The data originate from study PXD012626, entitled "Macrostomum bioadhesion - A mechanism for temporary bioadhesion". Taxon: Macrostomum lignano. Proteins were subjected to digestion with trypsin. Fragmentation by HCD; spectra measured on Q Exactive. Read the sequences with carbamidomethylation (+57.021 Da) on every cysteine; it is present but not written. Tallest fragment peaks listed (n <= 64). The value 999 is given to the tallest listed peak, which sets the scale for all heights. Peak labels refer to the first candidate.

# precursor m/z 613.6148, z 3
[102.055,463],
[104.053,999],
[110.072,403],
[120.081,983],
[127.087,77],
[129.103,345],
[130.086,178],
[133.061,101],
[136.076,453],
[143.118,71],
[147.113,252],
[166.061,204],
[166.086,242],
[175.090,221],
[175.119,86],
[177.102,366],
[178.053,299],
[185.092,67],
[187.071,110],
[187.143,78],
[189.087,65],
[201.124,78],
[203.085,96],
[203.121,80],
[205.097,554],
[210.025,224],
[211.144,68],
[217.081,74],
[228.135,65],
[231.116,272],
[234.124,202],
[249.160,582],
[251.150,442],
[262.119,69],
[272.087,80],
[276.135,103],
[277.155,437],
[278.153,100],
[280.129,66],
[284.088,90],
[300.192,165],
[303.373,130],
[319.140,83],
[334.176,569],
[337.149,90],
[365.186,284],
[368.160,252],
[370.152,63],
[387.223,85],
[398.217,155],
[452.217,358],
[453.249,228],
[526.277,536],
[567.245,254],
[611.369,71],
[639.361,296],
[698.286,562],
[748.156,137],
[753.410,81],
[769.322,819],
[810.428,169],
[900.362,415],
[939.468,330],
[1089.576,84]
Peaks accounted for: [(102.055, "E immonium"), (104.053, "M immonium"), (110.072, "H immonium"), (120.081, "F immonium"), (129.103, "y1-H2O"), (130.086, "y1-NH3"), (147.113, "y1"), (175.090, "internal-MA-CO"), (177.102, "internal-FG-CO"), (187.071, "internal-GE"), (203.085, "internal-MA"), (205.097, "internal-FG"), (228.135, "internal-LN"), (251.150, "b2"), (276.135, "internal-FGA"), (278.153, "y2"), (365.186, "y3"), (398.217, "b3"), (452.217, "y4"), (526.277, "b5"), (567.245, "y5"), (611.369, "a6"), (639.361, "b6"), (698.286, "y6"), (753.410, "b7"), (769.322, "y7"), (810.428, "b8"), (900.362, "y8"), (939.468, "b9")]
Possible peptides: {"IHFGALNGEMAMDSSMK": "99%"}
Monoisotopic mass: 1837.8161 Da
Precursor error: +3.5 ppm
Explained intensity: 63%
Order taken from the database: I1-H2, G4-A5